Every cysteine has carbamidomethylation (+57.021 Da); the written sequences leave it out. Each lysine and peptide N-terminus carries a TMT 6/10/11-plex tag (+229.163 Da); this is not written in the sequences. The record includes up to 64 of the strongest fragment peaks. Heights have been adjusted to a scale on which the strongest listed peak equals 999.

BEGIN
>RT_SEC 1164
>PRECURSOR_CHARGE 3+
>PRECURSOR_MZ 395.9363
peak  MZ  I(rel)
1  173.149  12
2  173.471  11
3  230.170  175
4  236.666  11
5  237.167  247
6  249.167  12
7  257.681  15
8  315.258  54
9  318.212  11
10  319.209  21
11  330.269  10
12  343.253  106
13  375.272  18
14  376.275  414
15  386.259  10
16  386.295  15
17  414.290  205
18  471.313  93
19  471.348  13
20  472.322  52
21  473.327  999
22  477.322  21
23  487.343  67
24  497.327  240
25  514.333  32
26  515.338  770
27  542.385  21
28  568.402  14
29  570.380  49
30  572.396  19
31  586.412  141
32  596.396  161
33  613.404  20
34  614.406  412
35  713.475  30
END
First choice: IATVVPK
How sure: 0.99
Not ruled out: none
PTMs: only the fixed ones
Molecular formula: C50[13C]8H102N10[15N]2O13
Intensity explained: 90%
Cleavages seen: 6 of 6
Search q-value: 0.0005
Peak annotations: 473.327 [y2] | 515.338 [b3] | 376.275 [y1] | 614.406 [b4] | 237.167 [y2^2] | 497.327 [b3-H2O] | 414.290 [b2] | 230.170 [tag ion] | 596.396 [b4-H2O] | 586.412 [a4] | 343.253 [b1] | 487.343 [a3] | 315.258 [a1] | 713.475 [b5] | 572.396 [y3] | 386.295 [a2]

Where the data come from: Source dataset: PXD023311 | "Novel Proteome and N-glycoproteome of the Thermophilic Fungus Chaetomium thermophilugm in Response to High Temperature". The sample derives from Thermochaetoides thermophila. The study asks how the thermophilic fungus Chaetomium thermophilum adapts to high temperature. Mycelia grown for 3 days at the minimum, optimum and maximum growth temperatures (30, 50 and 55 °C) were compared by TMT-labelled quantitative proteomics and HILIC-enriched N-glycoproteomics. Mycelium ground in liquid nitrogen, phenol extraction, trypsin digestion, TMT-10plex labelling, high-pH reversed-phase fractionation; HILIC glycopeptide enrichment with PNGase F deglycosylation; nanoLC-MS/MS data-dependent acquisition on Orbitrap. Recorded for this sample: strain: CGMCC 3.17990; material: mycelium; medium: CCM medium; time: 3 days growth; temperature: 30, 50 and 55 °C mixed in one TMT set; fraction: 7. Protease used: trypsin. Note that the data were acquired on Q Exactive Plus with HCD fragmentation.